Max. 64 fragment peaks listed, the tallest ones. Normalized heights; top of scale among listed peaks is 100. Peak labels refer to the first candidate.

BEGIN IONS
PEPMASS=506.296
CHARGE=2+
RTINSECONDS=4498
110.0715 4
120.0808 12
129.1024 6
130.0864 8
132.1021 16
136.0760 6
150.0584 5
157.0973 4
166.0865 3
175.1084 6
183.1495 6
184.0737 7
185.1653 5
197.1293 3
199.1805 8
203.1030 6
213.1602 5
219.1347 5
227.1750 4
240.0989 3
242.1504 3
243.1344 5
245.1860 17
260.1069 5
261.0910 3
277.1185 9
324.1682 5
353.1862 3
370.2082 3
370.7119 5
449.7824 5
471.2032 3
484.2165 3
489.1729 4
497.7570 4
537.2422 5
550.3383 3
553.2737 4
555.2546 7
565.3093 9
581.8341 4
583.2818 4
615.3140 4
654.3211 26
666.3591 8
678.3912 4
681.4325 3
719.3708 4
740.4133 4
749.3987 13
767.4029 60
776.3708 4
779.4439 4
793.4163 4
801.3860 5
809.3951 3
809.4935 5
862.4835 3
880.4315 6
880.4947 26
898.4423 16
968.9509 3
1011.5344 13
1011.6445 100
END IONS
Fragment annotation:
132.10 y1 +L
245.19 y2 +L
681.43 y6
809.49 y7 +Q
203.10 b2 +TT
555.25 b5 +QSH
654.32 b6 +V
767.40 b7 +L
880.49 b8 +L
227.18 y2-18
537.24 b5-18
749.40 b7-18
862.48 b8-18
175.11 a2
324.17 SHV internal
110.07 immonium H
Possible peptides:
- TTQSHVLLL (99%)
Monoisotopic mass: 1010.5760 Da
Source protein: Basement membrane-specific heparan sulfate proteoglycan core protein (HSPG2, P98160)
Protein positions: 3563-3571
Organism: Homo sapiens
Precursor neutral mass: 1010.577 Da

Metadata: The sample was prepared from Homo sapiens. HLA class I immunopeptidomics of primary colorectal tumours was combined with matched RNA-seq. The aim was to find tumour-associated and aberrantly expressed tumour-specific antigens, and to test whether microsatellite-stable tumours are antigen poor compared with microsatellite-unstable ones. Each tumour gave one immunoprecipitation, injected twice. Peptides analyzed as is, no protease digest. MS used: Orbitrap Ascend.